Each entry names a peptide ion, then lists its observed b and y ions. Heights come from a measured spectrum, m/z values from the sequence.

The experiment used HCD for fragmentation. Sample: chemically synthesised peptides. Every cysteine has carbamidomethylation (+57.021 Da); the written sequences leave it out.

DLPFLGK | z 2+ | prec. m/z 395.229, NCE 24
> 674.42 1 [y6];
> 586.32 1 [b5];
> 561.34 100 [y5];
> 473.24 1 [b4];
> 464.29 10 [y4];
> 337.72 1 [y6²⁺];
> 326.17 1 [b3];
> 317.22 15 [y3];
> 281.17 52 [y5²⁺];
> 229.12 17 [b2];
> 204.13 5 [y2];
> 147.11 1 [y1]

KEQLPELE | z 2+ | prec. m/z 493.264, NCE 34
> 838.47 14 [b7];
> 725.38 80 [b6];
> 600.32 3 [y5];
> 596.34 3 [b5];
> 499.29 57 [b4];
> 487.24 23 [y4];
> 390.19 1 [y3];
> 386.20 11 [b3];
> 363.20 1 [b6²⁺];
> 298.67 4 [b5²⁺];
> 261.14 48 [y2];
> 258.14 7 [b2];
> 250.15 1 [b4²⁺];
> 148.06 100 [y1]

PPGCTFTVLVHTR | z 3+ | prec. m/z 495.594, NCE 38
> 860.40 28 [b8];
> 825.49 25 [y7];
> 761.33 33 [b7];
> 724.45 26 [y6];
> 660.28 17 [b6];
> 625.38 83 [y5];
> 513.21 41 [b5];
> 512.29 100 [y4];
> 413.23 90 [y3];
> 412.16 14 [b4];
> 313.19 13 [y5²⁺];
> 276.17 17 [y2];
> 256.65 12 [y4²⁺];
> 207.12 45 [y3²⁺];
> 195.11 11 [b2];
> 175.12 65 [y1]

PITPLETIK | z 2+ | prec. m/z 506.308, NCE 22
> 914.56 24 [y8];
> 865.50 3 [b8];
> 801.47 100 [y7];
> 752.42 43 [b7];
> 260.20 49 [y2];
> 211.14 54 [b2];
> 147.11 13 [y1]

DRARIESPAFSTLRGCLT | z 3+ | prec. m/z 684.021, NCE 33
> 1309.66 12 [y12];
> 1222.62 25 [y11];
> 1125.57 16 [y10];
> 1054.54 37 [y9];
> 909.46 8 [b16²⁺];
> 907.47 73 [y8];
> 889.96 24 [y16²⁺];
> 820.43 27 [y7];
> 776.40 7 [y14²⁺];
> 722.88 16 [b13²⁺];
> 719.39 23 [y6];
> 666.34 30 [b12²⁺];
> 615.81 18 [b11²⁺];
> 611.82 10 [y11²⁺];
> 606.30 13 [y5];
> 572.30 33 [b10²⁺];
> 499.27 11 [b4];
> 498.76 32 [b9²⁺];
> 463.25 6 [b8²⁺];
> 454.24 6 [y8²⁺];
> 414.72 53 [b7²⁺];
> 371.20 100 [b6²⁺];
> 306.68 8 [b5²⁺];
> 272.14 9 [b2];
> 250.14 29 [b4²⁺];
> 233.15 16 [y2];
> 120.07 24 [y1]

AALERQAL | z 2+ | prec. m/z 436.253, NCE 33
> 800.46 23 [y7];
> 740.40 10 [b7];
> 729.43 100 [y6];
> 669.37 15 [b6];
> 616.34 87 [y5];
> 541.31 8 [b5];
> 487.30 31 [y4];
> 400.73 1 [y7²⁺];
> 385.21 1 [b4];
> 370.71 1 [b7²⁺];
> 365.22 6 [y6²⁺];
> 335.19 2 [b6²⁺];
> 331.20 1 [y3];
> 271.16 1 [b5²⁺];
> 256.17 4 [b3];
> 244.15 1 [y4²⁺];
> 203.14 7 [y2];
> 143.08 37 [b2];
> 132.10 19 [y1]